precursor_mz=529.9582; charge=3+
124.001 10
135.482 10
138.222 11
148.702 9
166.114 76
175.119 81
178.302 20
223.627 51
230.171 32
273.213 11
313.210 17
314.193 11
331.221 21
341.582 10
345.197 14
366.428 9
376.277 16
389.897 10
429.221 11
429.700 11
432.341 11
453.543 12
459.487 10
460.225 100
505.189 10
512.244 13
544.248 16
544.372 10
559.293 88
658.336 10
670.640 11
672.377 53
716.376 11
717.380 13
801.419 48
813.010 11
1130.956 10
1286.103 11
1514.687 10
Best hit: (+229.16)-DDVLEILDDRR (0.99)
Molecular formula: C64[13C]4H115N18[15N]O24; Explained intensity: 69%; Cleavages seen: 8 of 10; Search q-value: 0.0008; Protein: Epidermal growth factor receptor kinase substrate 8 (Eps8, Q08509); Protein's organism: Mus musculus; Observed mass: 1586.853 Da; Stretches of unproven order: I6-D8
Peak assignments:
124.001 10 ?
135.482 10 ?
138.222 11 ?
148.702 9 ?
166.114 76 y2²⁺
175.119 81 y1
178.302 20 ?
223.627 51 y3²⁺
230.171 32 tag ion
273.213 11 ?
313.210 17 y2-H2O
314.193 11 y2-NH3
331.221 21 y2
341.582 10 ?
345.197 14 b1
366.428 9 ?
376.277 16 ?
389.897 10 ?
429.221 11 y3-NH3
429.700 11 ?
432.341 11 ?
453.543 12 ?
459.487 10 ?
460.225 100 b2
505.189 10 ?
512.244 13 ?
544.248 16 y4-NH3
544.372 10 ?
559.293 88 b3
658.336 10 ?
670.640 11 ?
672.377 53 b4
716.376 11 ?
717.380 13 ?
801.419 48 b5
813.010 11 ?
1130.956 10 ?
1286.103 11 ?
1514.687 10 ?

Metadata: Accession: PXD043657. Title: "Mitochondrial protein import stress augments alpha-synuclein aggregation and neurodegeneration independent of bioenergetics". The origin of the sample is Mus musculus. Sample conditions: material: spinal cord, Triton X-100 insoluble fraction; extract: 0.5% Triton X-100 insoluble fraction. Digest: trypsin. Instrument for these spectra: Orbitrap Fusion Lumos.